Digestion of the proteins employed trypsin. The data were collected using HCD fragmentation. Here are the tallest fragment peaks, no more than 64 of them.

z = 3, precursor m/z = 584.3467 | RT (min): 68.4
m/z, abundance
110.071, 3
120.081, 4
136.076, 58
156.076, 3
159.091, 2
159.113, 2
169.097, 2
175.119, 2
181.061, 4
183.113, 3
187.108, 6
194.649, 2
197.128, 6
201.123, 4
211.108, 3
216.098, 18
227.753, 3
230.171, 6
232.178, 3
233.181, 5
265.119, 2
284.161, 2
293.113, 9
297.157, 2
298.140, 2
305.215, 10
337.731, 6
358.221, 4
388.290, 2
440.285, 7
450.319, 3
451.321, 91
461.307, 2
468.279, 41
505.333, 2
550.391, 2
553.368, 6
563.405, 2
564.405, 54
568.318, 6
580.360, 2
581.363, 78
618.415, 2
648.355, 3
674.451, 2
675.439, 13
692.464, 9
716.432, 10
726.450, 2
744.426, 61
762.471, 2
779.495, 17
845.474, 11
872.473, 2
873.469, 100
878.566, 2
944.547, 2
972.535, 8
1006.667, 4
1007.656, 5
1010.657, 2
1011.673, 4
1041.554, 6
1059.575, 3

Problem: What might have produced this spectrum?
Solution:
#1 [TMTpro]-YLYEVSQLK[TMTpro] - secure, 99%

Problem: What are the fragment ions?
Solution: b4 (873.469), y1 (451.321), b2 (581.363), b3 (744.426), Y immonium (136.076), y2 (564.405), b1 (468.279), SQ internal (216.098), y4 (779.495), y3-NH3 (675.439), a4 (845.474), intact tag (305.215), a3 (716.432), YE internal (293.113), y3 (692.464), b5 (972.535), a1 (440.285), b6-H2O (1041.554), a2 (553.368), VS internal (187.108), b6 (1059.575), VS-H2O internal (169.097), y4-NH3 (762.471), a5 (944.547), YE-CO internal (265.119), y3-H2O (674.451), y5 (878.566), VS-CO internal (159.113)

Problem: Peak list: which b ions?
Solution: b1, b2, b3, b4, b5 and b6.

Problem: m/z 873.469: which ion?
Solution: mz=873.469; ion=b4; description=the first 4 residues (YLYE), charge 1+

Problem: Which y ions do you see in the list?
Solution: y1, y2, y3, y4 and y5.

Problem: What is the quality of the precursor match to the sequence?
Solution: Compared with the calculated m/z (584.3460), the error amounts to +1.2 ppm.